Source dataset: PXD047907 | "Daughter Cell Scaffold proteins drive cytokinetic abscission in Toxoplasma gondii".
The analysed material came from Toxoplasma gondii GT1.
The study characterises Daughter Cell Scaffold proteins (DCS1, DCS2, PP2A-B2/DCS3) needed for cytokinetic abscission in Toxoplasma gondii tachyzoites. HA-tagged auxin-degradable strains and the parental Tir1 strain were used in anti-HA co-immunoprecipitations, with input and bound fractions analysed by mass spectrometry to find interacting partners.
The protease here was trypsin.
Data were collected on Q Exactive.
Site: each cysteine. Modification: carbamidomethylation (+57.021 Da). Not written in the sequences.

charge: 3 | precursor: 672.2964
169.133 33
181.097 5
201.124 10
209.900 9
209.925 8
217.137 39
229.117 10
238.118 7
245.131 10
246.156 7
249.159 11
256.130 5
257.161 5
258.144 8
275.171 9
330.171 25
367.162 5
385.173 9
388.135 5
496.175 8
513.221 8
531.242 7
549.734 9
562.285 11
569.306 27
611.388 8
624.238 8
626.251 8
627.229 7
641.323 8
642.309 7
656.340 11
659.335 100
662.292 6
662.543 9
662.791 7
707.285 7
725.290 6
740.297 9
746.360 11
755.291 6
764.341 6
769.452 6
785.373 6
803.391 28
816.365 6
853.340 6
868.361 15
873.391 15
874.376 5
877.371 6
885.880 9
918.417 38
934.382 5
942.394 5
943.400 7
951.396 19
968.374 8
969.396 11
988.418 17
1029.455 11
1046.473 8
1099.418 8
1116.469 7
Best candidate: IMDEHNQTQDGSPGTEQK
Confidence in the match: 99%
PTMs: none
Chemical formula: C80H127N25O34S
Theoretical neutral mass: 2013.8698 Da
Precursor error: -1.2 ppm
Explained intensity: 57%
Bond coverage: 12 of 17
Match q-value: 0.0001
From protein: Brf1p family coiled coil protein (TGGT1_232440, A0A125YMJ3)
Residues: 320-337
Precursor neutral mass: 2013.867 Da
Annotation: 217.137 a2; 238.118 int(PGT-H2O); 245.131 b2; 256.130 int(PGT); 257.161 y2-H2O; 258.144 y2-NH3; 275.171 y2; 330.171 y6(2+); 385.173 int(PGTE); 496.175 int(DEHN); 562.285 y5; 626.251 b5; 641.323 y6-H2O; 642.309 y6-NH3; 659.335 y6; 740.297 b6; 746.360 y7; 785.373 y8-H2O; 803.391 y8; 868.361 b7; 877.371 y16-NH3(2+); 885.880 y16(2+); 918.417 y9; 942.394 y17-H2O(2+); 951.396 y17(2+); 969.396 b8; 1029.455 y10-NH3; 1046.473 y10